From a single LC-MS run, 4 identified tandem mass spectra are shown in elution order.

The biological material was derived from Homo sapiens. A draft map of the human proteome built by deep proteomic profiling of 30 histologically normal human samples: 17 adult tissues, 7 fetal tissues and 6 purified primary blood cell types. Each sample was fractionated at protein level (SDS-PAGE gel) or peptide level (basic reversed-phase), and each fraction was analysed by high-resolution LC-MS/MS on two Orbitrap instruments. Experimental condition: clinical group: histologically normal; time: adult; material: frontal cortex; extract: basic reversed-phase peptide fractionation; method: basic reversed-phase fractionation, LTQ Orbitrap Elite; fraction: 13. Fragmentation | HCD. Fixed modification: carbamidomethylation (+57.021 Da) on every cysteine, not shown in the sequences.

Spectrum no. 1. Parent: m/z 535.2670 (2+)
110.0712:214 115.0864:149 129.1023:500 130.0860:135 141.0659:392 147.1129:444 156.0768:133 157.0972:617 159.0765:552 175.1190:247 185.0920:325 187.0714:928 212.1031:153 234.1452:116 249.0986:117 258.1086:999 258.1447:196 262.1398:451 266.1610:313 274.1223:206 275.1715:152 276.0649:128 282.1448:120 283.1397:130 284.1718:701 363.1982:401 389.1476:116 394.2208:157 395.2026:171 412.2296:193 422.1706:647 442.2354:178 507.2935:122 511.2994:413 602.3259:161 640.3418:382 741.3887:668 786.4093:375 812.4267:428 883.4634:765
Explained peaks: imm H 110.0712; y1-H2O 129.1023; y1-NH3 130.0860; y1 147.1129; a2 159.0765; b2 187.0714; b3 258.1086; y2-H2O 266.1610; y2 284.1718; y3-H2O 394.2208; y3-NH3 395.2026; y3 412.2296; y8++ 442.2354; y4 511.2994; y5 640.3418; y6 741.3887; y7 812.4267; y8 883.4634
Peptide matches: {"ADAATEVQHK": "99%"}
Formula: C44H72N14O17 | Explained intensity: 60% | From protein: Centrosomal protein of 170 kDa (CEP170, Q5SW79) | Order not fixed by the main ion series: A1-D2

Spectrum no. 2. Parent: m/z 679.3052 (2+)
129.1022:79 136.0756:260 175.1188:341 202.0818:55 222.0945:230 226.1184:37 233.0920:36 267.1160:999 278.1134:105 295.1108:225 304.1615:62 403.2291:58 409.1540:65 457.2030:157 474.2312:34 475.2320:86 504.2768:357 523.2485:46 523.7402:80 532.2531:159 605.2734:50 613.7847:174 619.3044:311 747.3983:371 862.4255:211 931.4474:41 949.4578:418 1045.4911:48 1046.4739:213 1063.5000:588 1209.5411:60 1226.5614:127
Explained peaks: imm Y 136.0756; y1 175.1188; internal NS 202.0818; a2 267.1160; internal YN 278.1134; b2 295.1108; y2 304.1615; y3 403.2291; b3 409.1540; y8++ 475.2320; y4 504.2768; y9-H2O++ 523.2485; y9-NH3++ 523.7402; y9++ 532.2531; y10-NH3++ 605.2734; y10++ 613.7847; y5 619.3044; y6 747.3983; y7 862.4255; y8-H2O 931.4474; y8 949.4578; y9-H2O 1045.4911; y9-NH3 1046.4739; y9 1063.5000; y10-NH3 1209.5411; y10 1226.5614
Peptide matches: {"MYNSDKDTVER": "99%"}
Formula: C55H88N16O22S | Explained intensity: 91% | From protein: Kinesin-like protein KIF1A (KIF1A, Q12756) | Order not fixed by the main ion series: none

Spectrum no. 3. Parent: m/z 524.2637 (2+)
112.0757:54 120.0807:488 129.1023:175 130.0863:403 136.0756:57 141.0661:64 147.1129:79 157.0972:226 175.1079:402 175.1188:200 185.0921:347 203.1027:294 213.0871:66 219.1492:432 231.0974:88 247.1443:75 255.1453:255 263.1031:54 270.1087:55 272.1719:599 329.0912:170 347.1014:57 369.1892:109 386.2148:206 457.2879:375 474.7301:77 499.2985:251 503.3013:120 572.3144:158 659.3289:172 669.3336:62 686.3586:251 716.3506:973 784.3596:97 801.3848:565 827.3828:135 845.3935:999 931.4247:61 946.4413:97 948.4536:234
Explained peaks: imm F 120.0807; y1 175.1188; a2 219.1492; b2 247.1443; y2-NH3 255.1453; internal FD 263.1031; y2 272.1719; y4 457.2879; y8++ 474.7301; y5 572.3144; y6-NH3 669.3336; y6 686.3586; y7-NH3 784.3596; y7 801.3848; y8-NH3 931.4247; y8 948.4536
Peptide matches: {"VFDNDGKPR": "99%"}
Formula: C45H70N14O15 | Explained intensity: 42% | From protein: Protein phosphatase 3 catalytic subunit alpha (PPP3CA, Q08209) | Order not fixed by the main ion series: G6-K7

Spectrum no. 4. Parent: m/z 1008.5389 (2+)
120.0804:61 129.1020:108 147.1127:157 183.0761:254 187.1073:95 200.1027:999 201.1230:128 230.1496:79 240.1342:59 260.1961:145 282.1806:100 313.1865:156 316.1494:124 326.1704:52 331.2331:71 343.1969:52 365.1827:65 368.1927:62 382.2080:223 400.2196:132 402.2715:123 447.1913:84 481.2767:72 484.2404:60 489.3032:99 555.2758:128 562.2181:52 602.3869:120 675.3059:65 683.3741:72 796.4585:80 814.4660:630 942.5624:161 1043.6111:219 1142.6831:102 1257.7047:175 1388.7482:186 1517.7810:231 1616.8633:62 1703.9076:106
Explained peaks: y1-H2O 129.1020; y1 147.1127; b2-NH3 183.0761; internal SV 187.1073; b2 200.1027; internal IS 201.1230; internal TK 230.1496; y2 260.1961; b3 313.1865; internal SVE 316.1494; internal PDL 326.1704; y3 331.2331; internal LSAA 343.1969; b4-H2O 382.2080; b4 400.2196; y4 402.2715; internal SVEM 447.1913; b5-H2O 481.2767; internal PDLSA 484.2404; y5 489.3032; internal PDLSAA 555.2758; y6 602.3869; y8-H2O 796.4585; y8 814.4660; y9 942.5624; y10 1043.6111; y11 1142.6831; y12 1257.7047; y13 1388.7482; y14 1517.7810; y15 1616.8633
Peptide matches: {"AQISVEMDVTKPDLSAALK": "99%"}
Formula: C87H150N22O30S | Explained intensity: 89% | From protein: Neurofilament light polypeptide (NEFL, P07196) | Order not fixed by the main ion series: A1-Q2, P12-D13